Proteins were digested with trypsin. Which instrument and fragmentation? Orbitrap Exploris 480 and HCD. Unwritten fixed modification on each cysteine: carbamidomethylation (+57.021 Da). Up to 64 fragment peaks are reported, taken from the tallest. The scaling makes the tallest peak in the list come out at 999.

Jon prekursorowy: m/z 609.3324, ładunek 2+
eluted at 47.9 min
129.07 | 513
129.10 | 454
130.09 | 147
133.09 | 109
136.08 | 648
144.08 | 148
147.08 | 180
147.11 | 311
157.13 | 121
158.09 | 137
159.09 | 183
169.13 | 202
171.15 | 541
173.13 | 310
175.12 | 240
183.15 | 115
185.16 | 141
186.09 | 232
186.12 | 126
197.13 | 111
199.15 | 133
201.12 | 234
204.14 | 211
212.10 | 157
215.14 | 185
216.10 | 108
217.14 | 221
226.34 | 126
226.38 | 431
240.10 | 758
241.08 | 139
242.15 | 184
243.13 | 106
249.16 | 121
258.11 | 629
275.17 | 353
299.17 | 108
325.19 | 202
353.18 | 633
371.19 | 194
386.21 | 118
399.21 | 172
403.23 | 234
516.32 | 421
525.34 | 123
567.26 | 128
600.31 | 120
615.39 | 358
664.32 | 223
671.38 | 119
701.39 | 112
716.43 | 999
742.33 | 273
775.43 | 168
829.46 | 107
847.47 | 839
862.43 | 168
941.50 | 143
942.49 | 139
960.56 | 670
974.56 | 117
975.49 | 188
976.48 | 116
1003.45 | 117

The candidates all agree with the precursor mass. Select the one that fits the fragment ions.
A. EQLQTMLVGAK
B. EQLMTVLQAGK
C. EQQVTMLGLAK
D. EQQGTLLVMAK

Answer: B, EQLMTVLQAGK.

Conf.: firm
Peak annotations: 129.07 int(AG), 129.10 y1-H2O, 130.09 y1-NH3, 147.11 y1, 173.13 int(TV-CO), 186.12 y2-H2O, 201.12 int(TV), 204.14 y2, 240.10 b2-H2O, 241.08 b2-NH3, 242.15 int(QL), 258.11 b2, 275.17 y3, 353.18 b3-H2O, 371.19 b3, 386.21 y4-NH3, 403.23 y4, 516.32 y5, 615.39 y6, 716.43 y7, 829.46 y8-H2O, 847.47 y8, 960.56 y9